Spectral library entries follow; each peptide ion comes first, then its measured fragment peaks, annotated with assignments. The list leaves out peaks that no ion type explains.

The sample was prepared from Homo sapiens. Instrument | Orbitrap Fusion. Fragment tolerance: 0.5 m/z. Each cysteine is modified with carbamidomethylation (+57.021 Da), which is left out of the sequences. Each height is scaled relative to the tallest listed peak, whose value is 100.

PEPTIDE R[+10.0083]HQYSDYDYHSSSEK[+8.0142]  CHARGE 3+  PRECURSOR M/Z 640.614
155.03	48	y(1)
341.79	51	b(5)^2+ or y(6)^2+
399.23	46	b(6)^2+
423.36	39	y(7)^2+
432.13	57	b(3)
529.41	41	b(8)-H2O^2+
538.32	45	b(8)^2+
545.28	82	y(5)
682.40	45	y(6) or b(5)
731.74	35	b(11)^2+
797.28	97	b(6)
1057.44	38	b(8)-H2O
1075.44	100	b(8)
1076.39	72	b(8) isotope
1238.41	61	y(10) or b(9)
Posterior probability: 99%

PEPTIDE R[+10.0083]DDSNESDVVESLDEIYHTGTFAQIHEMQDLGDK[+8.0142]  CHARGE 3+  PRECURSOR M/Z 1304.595
282.11	37	b(2)
327.18	49	y(3)
397.16	85	b(3)
440.25	87	y(4)
555.34	54	y(5)
727.21	47	b(6)
814.34	76	y(7) or b(7)
929.38	100	b(8)
930.39	60	b(8) isotope
943.43	42	y(8)
968.70	81	y(17)^2+
1028.39	83	b(9)
1029.43	49	b(9) isotope
1057.75	74	b(18)^2+
1080.42	84	y(9)
1081.41	52	y(9) isotope
1108.11	69	b(19)^2+
1127.48	72	b(10)
1171.16	49	y(20)^2+
1253.33	62	b(33)^3+
1256.47	65	b(11)
1257.50	48	b(11) isotope
1296.21	73	b(23)^2+
1571.55	41	b(14)
1572.57	49	b(14) isotope
1700.69	43	b(15)
Posterior probability: 99%

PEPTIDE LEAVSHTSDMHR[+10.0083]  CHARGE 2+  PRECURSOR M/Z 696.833
167.04	5	y(1)-H2O
185.06	32	y(1)
215.09	23	a(2)
225.05	13	b(2)-H2O
243.11	66	b(2)
314.10	71	b(3)
322.17	9	y(2)
385.21	8	a(4)
413.17	5	b(4)
438.26	16	y(7)-H2O^2+
447.26	22	y(7)^2+
453.21	41	y(3)
454.10	8	y(3) isotope
540.25	15	y(9)^2+
566.90	13	y(10)-H2O^2+
568.18	7	y(4)
575.69	19	y(10)^2+
609.28	7	a(6)
619.42	6	b(6)-H2O
631.40	12	y(11)-H2O^2+
637.25	9	b(6)
640.47	16	y(11)^2+
655.25	29	y(5)
656.24	10	y(5) isotope
687.68	10	prec-H2O^2+
738.39	14	b(7)
756.32	63	y(6)
757.29	18	y(6) isotope
875.44	7	y(7)-H2O
876.49	5	y(7)-H2O isotope
893.33	48	y(7)
894.35	18	y(7) isotope
940.48	6	b(9)
962.37	23	y(8)-H2O
980.38	100	y(8)
981.34	51	y(8) isotope
1061.42	5	y(9)-H2O
1079.45	17	y(9)
1080.49	8	y(9) isotope
1150.45	23	y(10)
1151.40	15	y(10) isotope
Posterior probability: 99%

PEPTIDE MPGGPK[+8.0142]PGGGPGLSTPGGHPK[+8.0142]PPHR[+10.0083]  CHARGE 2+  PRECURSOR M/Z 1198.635
185.13	27	y(1)
516.28	57	y(4)
576.38	50	b(6)
749.43	31	y(6)
868.57	20	y(7)-H2O
981.39	16	b(12)-NH3
1027.87	36	y(21)^2+
1055.95	33	y(22)^2+
1075.62	27	y(23)-H2O^2+
1084.78	100	y(23)^2+
1097.58	44	y(10)
1098.56	20	y(10) isotope
1111.49	20	b(13)
1189.53	49	prec-H2O^2+
1552.80	18	y(15)
1820.96	47	y(19)
1821.88	33	y(19) isotope
1880.90	18	b(21)
Posterior probability: 99%